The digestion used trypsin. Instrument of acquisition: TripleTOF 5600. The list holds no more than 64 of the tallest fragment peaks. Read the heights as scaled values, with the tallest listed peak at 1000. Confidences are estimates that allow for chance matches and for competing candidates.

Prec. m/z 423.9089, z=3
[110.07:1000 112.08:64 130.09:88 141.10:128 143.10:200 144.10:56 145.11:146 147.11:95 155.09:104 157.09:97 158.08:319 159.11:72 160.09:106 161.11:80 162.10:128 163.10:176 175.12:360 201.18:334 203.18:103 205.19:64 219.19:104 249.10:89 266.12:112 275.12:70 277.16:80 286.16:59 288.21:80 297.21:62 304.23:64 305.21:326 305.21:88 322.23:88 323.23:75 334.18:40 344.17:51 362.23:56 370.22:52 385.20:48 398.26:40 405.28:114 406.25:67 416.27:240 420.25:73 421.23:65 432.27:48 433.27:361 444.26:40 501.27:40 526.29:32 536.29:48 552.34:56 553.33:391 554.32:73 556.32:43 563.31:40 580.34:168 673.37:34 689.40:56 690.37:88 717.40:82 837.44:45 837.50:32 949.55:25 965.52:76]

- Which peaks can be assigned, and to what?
  175.12 is y(1) +R; 416.27 is y(3) +QL; 553.33 is y(4) +H; 277.16 is y(4)++; 690.37 is y(5) +H; 837.44 is y(6) +F; 433.27 is b(1) +(itraq8)-Q; 580.34 is b(2) +F; 717.40 is b(3) +H; 536.29 is y(4)-NH3; 563.31 is b(2)-NH3; 405.28 is a(1); 552.34 is a(2); 689.40 is a(3); 266.12 is internal HQ; 110.07 is imm. H; 305.21 is cleaved tag

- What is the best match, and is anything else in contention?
  (itraq8)-QFHHQLR
Match confidence: 0.95

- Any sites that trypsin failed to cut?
  No missed sites.

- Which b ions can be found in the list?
  b1, b2 and b3.

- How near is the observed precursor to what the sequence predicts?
  Against the calculated m/z of 423.9088, the error is +0.3 ppm.

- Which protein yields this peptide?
  Eukaryotic translation initiation factor 3 subunit C-like protein (EIF3CL, B5ME19), residues 714 to 720; the same sequence is also encoded elsewhere (other genes: 1).